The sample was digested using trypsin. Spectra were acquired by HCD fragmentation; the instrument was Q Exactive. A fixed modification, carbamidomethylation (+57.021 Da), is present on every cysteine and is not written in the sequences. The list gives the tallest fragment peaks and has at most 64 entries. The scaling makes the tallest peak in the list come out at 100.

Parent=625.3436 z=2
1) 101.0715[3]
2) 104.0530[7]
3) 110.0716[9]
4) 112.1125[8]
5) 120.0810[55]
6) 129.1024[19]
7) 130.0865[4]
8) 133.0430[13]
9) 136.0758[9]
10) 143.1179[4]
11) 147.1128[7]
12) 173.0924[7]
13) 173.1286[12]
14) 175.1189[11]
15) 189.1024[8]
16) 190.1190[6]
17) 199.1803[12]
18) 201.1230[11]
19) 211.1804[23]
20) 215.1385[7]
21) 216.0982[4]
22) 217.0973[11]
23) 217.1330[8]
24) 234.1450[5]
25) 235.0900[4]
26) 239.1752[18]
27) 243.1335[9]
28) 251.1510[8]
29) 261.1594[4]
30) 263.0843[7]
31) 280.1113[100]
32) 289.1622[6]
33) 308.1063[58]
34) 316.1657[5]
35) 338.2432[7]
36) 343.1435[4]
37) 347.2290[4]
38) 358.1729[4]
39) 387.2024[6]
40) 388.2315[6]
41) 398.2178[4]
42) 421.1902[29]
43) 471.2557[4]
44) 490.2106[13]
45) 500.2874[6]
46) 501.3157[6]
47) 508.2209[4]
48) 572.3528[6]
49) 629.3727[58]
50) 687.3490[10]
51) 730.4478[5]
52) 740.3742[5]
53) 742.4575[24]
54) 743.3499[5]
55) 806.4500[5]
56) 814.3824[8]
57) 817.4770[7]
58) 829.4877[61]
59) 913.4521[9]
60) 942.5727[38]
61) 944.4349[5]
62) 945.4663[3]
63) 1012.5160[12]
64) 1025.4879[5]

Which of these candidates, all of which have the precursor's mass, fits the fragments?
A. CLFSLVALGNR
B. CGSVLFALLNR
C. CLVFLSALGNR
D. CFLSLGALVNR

It's D: CFLSLGALVNR. b and y ions with a match: 7 for A, 2 for B, 2 for C and 12 for D.

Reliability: good, 90%
Matched peaks:
F immonium 120.0810
a1+ 133.0430
LS-CO internal 173.1286
y1+ 175.1189
LS internal 201.1230
FL internal 261.1594
a2+ 280.1113
y2+ 289.1622
b2+ 308.1063
y3+ 388.2315
b3+ 421.1902
b4-H2O+ 490.2106
y4+ 501.3157
b4+ 508.2209
y5+ 572.3528
y6+ 629.3727
y7+ 742.4575
y8+ 829.4877
y9+ 942.5727